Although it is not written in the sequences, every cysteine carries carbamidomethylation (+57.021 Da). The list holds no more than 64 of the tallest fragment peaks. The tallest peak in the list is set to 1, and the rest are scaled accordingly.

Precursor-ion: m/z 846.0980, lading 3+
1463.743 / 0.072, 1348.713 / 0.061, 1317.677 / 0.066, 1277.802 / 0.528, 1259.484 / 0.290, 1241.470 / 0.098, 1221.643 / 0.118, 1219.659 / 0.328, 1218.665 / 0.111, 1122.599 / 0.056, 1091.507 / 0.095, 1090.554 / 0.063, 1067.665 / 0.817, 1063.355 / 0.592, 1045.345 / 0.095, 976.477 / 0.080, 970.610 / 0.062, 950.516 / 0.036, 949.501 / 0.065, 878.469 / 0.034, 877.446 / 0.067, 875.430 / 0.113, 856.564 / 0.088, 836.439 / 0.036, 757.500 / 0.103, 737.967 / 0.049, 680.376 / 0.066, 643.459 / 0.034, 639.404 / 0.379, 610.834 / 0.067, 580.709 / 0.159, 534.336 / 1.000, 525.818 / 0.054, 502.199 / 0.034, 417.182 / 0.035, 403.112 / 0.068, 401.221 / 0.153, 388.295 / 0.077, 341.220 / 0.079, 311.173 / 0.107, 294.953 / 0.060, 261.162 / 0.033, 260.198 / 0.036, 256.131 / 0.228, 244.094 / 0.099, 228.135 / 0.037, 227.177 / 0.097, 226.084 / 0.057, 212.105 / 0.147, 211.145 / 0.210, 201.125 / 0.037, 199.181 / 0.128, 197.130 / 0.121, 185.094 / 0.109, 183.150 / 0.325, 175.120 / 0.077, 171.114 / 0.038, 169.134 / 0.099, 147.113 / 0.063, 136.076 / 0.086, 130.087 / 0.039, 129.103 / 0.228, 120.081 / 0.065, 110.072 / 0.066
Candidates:
- LGMDDEGDDDPVPLPNVNAAILKK (confidence 0.90)
Formula: C109H178N28O39S
Calculated mass: 2535.2527 Da
Explained intensity: 66%
Bond coverage: 11 of 23
Organism: Homo sapiens
Measured neutral mass: 2535.272 Da
Annotation: 129.103 [y1-H2O]; 130.087 [y1-NH3]; 147.113 [y1]; 169.134 [internal PV-CO]; 171.114 [b2]; 183.150 [internal PL-CO]; 197.130 [internal PV]; 199.181 [internal IL-CO]; 211.145 [internal PL]; 212.105 [internal PN]; 227.177 [internal IL]; 311.173 [internal PNV]; 388.295 [y3]; 403.112 [internal GDDD]; 417.182 [b4]; 525.818 [y10-NH3^2]; 534.336 [y10^2]; 639.404 [y12^2]; 643.459 [y6]; 757.500 [y7]; 856.564 [y8]; 970.610 [y9]; 1045.345 [b10-H2O]; 1063.355 [b10]; 1067.665 [y10]; 1241.470 [b12-H2O]; 1259.484 [b12]; 1277.802 [y12]

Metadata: Origin (species): Homo sapiens. Fragmentation = HCD.